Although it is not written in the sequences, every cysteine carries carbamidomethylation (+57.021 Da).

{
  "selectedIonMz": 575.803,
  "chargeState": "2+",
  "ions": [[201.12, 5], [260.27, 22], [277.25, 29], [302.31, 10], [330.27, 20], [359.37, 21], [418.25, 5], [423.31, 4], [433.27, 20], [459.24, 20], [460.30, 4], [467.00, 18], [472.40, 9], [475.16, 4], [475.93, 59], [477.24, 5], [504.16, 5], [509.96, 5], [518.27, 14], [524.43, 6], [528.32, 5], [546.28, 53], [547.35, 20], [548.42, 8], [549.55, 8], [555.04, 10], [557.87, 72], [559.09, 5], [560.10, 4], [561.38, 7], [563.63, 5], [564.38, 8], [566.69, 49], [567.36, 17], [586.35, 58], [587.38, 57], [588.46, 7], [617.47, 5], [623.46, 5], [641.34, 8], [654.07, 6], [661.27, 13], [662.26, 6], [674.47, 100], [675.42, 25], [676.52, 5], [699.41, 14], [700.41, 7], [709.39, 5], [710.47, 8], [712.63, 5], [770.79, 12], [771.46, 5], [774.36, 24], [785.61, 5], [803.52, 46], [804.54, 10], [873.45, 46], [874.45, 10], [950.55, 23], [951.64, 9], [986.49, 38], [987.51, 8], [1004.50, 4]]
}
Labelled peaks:
260.27	y2
359.37	y3
472.40	y4
587.38	y5
674.47	y6
803.52	y7
950.55	y8
475.93	y8^2
201.12	b2
477.24	b4
564.38	b5
1004.50	b9
785.61	y7-18
467.00	y8-18^2
330.27	b3-18
459.24	b4-18
546.28	b5-18
661.27	b6-18
774.36	b7-18
873.45	b8-18
986.49	b9-18
566.69	precursor-18^2
460.30	b4-18 iso1
547.35	b5-18 iso1
588.46	y5 iso1
662.26	b6-18 iso1
675.42	y6 iso1
804.54	y7 iso1
874.45	b8-18 iso1
951.64	y8 iso1
987.51	b9-18 iso1
ID: EAFESDIVLK (very strong, 99%)
Measured neutral mass: 1149.591 Da

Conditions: The material is from Magallana gigas. Conditions of this sample: material: gill mitochondria; extract: phosphoprotein-enriched mitochondrial proteins. Peptides were produced with trypsin as the protease. Fragment masses are of low resolution, good to about 0.5 m/z.